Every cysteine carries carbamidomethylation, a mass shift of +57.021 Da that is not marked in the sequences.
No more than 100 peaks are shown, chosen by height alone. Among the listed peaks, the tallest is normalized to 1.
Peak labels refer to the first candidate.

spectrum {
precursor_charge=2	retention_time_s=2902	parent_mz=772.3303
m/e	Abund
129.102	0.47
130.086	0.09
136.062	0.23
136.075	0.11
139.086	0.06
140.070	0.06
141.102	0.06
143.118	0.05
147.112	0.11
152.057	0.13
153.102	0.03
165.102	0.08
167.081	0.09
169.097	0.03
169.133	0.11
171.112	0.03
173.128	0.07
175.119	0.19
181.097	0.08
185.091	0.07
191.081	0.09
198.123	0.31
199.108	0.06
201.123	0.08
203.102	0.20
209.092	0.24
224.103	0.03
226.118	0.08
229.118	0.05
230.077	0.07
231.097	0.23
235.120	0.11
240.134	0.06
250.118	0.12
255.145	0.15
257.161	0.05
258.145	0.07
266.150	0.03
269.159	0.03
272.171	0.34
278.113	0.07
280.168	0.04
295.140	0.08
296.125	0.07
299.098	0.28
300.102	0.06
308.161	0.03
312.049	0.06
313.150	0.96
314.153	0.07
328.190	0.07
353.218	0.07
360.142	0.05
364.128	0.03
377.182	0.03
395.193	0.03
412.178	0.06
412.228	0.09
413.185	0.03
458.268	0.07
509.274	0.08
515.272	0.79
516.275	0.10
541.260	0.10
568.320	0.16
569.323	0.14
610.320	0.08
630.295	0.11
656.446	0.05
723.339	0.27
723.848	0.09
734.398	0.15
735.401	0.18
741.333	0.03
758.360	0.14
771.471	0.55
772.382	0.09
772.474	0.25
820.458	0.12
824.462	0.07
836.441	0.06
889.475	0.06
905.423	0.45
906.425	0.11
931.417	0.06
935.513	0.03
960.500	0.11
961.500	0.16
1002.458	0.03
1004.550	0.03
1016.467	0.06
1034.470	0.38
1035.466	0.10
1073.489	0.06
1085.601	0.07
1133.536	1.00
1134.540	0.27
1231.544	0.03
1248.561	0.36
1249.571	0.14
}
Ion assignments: 1133.536: y9, 313.150: b3-H3PO4, 515.272: y4, 905.423: y7, 1034.470: y8, 1248.561: y10, 272.171: y2, 198.123: b2-H3PO4, 1134.540: y9 13C, 723.339: p-H3PO4^2+, 175.119: y1, 255.145: y2-NH3, 1249.571: y10 13C, 758.360: y6, 630.295: y5, 906.425: y7 13C, 516.275: y4 13C, 541.260: b5-H3PO4, 1035.466: y8 13C, 201.123: int. VE-CO, 314.153: b3-H3PO4 13C, 931.417: b8-H3PO4, 229.118: int. VE, 1231.544: y10-NH3, 741.333: y6-NH3
Suggested sequence: S[+79.9663]KDVEFQDGWPR
Confidence: 0.99
Modifications: phosphorylation on S1 | Formula: C65H95N18O24P | Intensity explained: 47% | Cleavages seen: 9 of 11 | Species: Mus musculus | Measured neutral mass: 1542.646 Da

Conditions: Sample from Mus musculus. Sample conditions: extract: phosphopeptides (titanium dioxide enrichment). Protein cleavage by trypsin. The data come from Q Exactive.